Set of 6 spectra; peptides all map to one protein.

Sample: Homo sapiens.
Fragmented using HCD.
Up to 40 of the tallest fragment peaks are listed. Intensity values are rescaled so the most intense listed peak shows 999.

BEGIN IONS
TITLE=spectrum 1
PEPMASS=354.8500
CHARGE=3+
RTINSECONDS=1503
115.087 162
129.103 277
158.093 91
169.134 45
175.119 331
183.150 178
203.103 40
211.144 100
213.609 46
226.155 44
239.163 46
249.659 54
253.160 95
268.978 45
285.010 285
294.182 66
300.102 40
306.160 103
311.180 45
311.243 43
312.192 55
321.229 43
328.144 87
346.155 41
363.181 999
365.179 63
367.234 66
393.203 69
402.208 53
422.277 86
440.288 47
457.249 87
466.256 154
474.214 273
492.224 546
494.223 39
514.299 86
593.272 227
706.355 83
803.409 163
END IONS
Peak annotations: y1 = 175.12 | y2 = 306.16 | y3 = 363.18 | y4 = 492.22 | y5 = 593.27 | y6 = 706.36 | y7 = 803.41 | y7++ = 402.21 | y8++ = 466.26 | y1-NH3 = 158.09 | y3-NH3 = 346.16 | y4-H2O = 474.21 | y7-H2O++ = 393.20 | y8-H2O++ = 457.25 | int. PL-CO = 183.15 | int. PL = 211.14 | int. KP = 226.16 | int. PLT-H2O = 294.18 | int. PLT = 312.19 | int. KPLT = 440.29
Proposed peptides:
* MKPLTEGMR (probable)

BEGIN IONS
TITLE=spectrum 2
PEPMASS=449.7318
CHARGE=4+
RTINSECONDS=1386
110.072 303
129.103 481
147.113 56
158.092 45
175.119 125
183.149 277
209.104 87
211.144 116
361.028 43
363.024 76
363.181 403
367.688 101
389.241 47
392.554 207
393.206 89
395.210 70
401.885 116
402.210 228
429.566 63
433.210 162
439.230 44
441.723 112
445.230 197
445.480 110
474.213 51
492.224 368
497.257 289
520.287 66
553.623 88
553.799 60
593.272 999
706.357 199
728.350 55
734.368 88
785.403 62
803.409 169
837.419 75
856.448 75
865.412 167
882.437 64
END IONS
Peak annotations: y1 = 175.12 | y3 = 363.18 | y4 = 492.22 | y5 = 593.27 | y6 = 706.36 | y7 = 803.41 | y7++ = 402.21 | y15+++ = 553.62 | b2 = 209.10 | b7 = 734.37 | b7++ = 367.69 | b8 = 865.41 | b8++ = 433.21 | b9++ = 497.26 | b11+++ = 401.89 | y1-NH3 = 158.09 | y4-H2O = 474.21 | y7-H2O = 785.40 | y7-H2O++ = 393.21 | a8 = 837.42 | parent-H2O++++ = 445.23 | parent-NH3++++ = 445.48 | int. PL-CO = 183.15 | int. PL = 211.14 | imm(H) = 110.07
Proposed peptides:
* HARPQSGMKPLTEGMR (confident)

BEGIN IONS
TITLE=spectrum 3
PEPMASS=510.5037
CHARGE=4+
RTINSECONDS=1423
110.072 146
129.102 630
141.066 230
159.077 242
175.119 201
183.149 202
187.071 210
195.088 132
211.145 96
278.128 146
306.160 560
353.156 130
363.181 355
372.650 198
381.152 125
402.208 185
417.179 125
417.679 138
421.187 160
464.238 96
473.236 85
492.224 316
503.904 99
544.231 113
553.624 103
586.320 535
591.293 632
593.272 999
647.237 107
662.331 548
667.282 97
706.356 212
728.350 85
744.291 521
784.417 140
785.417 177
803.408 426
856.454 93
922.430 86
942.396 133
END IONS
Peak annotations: y1 = 175.12 | y2 = 306.16 | y3 = 363.18 | y4 = 492.22 | y5 = 593.27 | y6 = 706.36 | y7 = 803.41 | y7++ = 402.21 | y15+++ = 553.62 | b2 = 187.07 | b4 = 381.15 | a2 = 159.08 | a4 = 353.16 | int. PL-CO = 183.15 | int. GH = 195.09 | int. PL = 211.15 | imm(H) = 110.07
Proposed peptides:
* GEGHARPQSGMKPLTEGMR (confident)

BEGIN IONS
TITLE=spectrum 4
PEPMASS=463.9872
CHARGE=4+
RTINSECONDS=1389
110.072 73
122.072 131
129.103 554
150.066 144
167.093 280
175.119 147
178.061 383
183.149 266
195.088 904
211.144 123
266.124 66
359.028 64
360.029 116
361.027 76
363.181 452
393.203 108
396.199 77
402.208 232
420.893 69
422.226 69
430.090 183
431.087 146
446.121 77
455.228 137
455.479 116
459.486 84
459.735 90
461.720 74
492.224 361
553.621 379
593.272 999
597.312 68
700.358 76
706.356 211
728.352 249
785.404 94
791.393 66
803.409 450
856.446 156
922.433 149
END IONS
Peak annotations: y1 = 175.12 | y3 = 363.18 | y4 = 492.22 | y5 = 593.27 | y6 = 706.36 | y7 = 803.41 | y7++ = 402.21 | y15+++ = 553.62 | b2 = 195.09 | b3 = 266.12 | b4 = 422.23 | b8 = 791.39 | b8++ = 396.20 | b9 = 922.43 | b9++ = 461.72 | b12+++ = 420.89 | y7-H2O = 785.40 | y7-H2O++ = 393.20 | a2 = 167.09 | parent-H2O++++ = 459.49 | parent-NH3++++ = 459.74 | int. PL-CO = 183.15 | int. PL = 211.14 | imm(H) = 110.07
Proposed peptides:
* GHARPQSGMKPLTEGMR (confident)

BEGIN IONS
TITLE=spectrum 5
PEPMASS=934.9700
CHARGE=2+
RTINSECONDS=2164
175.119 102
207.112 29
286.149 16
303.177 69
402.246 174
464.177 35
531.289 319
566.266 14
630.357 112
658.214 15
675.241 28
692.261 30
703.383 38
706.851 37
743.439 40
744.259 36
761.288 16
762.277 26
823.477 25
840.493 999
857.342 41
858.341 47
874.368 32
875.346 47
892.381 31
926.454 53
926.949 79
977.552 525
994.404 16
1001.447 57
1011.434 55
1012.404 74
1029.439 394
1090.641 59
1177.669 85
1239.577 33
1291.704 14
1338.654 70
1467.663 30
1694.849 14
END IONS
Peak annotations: y1 = 175.12 | y2 = 303.18 | y3 = 402.25 | y4 = 531.29 | y5 = 630.36 | y6 = 743.44 | y7 = 840.49 | y8 = 977.55 | y9 = 1090.64 | y10 = 1177.67 | y11 = 1291.70 | y12++ = 703.38 | b4 = 464.18 | b6 = 692.26 | b8 = 892.38 | b9 = 1029.44 | b11 = 1239.58 | b12 = 1338.65 | y2-NH3 = 286.15 | b6-NH3 = 675.24 | b7-H2O = 761.29 | b8-H2O = 874.37 | b8-NH3 = 875.35 | b9-H2O = 1011.43 | b9-NH3 = 1012.40 | a2 = 207.11 | a9 = 1001.45 | parent-NH3++ = 926.45 | parent-NH3++ M+1 = 926.95
Proposed peptides:
* SFNDNNSIHPLVEVQR (confident)

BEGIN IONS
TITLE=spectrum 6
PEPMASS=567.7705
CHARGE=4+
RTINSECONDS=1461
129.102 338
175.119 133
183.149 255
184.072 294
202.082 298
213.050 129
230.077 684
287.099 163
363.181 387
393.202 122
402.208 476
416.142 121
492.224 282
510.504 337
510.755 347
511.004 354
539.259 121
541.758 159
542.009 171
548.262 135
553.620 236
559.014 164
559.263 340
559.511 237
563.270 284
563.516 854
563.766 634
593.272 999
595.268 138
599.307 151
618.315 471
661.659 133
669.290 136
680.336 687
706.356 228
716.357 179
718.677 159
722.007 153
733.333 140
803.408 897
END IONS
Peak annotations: y1 = 175.12 | y3 = 363.18 | y4 = 492.22 | y5 = 593.27 | y6 = 706.36 | y7 = 803.41 | y7++ = 402.21 | y13++ = 716.36 | y15+++ = 553.62 | y16+++ = 599.31 | y17+++ = 618.32 | y19+++ = 680.34 | y19++++ = 510.50 | y20+++ = 718.68 | y20++++ = 539.26 | b2 = 230.08 | b3 = 287.10 | b4 = 416.14 | b13++ = 669.29 | b14++ = 733.33 | y7-H2O++ = 393.20 | b2-NH3 = 213.05 | a2 = 202.08 | parent-H2O++++ = 563.27 | parent-NH3++++ = 563.52 | y19++++ M+1 = 510.76 | y19++++ M+2 = 511.00 | parent-NH3++++ M+1 = 563.77
Proposed peptides:
* NDGEGHARPQSGMKPLTEGMR (confident)

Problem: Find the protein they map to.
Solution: Diphthine methyltransferase (DPH7, Q9BTV6).

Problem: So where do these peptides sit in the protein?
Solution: SFNDNNSIHPLVEVQR (70-85), NDGEGHARPQSGMKPLTEGMR (384-404), GEGHARPQSGMKPLTEGMR (386-404), GHARPQSGMKPLTEGMR (388-404), HARPQSGMKPLTEGMR (389-404), MKPLTEGMR (396-404).

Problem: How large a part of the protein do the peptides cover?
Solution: covered=37; length=452 residues; coverage=8%